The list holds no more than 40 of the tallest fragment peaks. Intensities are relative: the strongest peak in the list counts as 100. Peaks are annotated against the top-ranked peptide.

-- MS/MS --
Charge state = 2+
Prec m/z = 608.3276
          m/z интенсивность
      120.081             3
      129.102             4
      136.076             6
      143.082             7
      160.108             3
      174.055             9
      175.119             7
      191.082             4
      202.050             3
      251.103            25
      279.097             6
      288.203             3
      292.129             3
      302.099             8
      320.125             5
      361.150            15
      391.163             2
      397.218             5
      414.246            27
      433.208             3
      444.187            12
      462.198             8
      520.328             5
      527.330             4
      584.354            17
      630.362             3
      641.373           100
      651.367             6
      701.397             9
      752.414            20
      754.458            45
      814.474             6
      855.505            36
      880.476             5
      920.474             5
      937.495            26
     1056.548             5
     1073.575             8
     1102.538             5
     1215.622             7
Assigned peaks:
641.373 → y7
754.458 → y8
855.505 → y9
414.246 → y4
584.354 → y6
361.150 → b3
444.187 → b4-H2O
462.198 → b4
1073.575 → y10
175.119 → y1
143.082 → b2
397.218 → y4-NH3
320.125 → internal-W[Dioxidation]T
1056.548 → y10-NH3
527.330 → y5
292.129 → internal-W[Dioxidation]T-CO
433.208 → internal-W[Dioxidation]TL
391.163 → internal-AW[Dioxidation]T
Rank 1: AAW[Dioxidation]TLGGLPAAR
P(correct): 90%
PTMs: dioxidation on W3; Chemical formula: C54H86N16O16; Share of listed intensity explained: 64%; Backbone bonds with an ion: 8 of 11; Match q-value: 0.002; Source protein: Uncharacterized protein LOC113493393 (LOC113493393, A0A7E5VFT7); Residues: 234-245; Neutral mass: 1214.641 Da; Order taken from the database: P9-A11

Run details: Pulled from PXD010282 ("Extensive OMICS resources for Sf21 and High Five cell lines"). The study's record names Spodoptera frugiperda and Trichoplusia ni. Sample details: strain: High Five; material: cells; extract: tryptic peptides, high pH reversed-phase prefractionated; method: MaxQuant Andromeda peak list, HCD FTMS. Proteolysis: trypsin. Note that fragments of known charge are reported as if singly charged.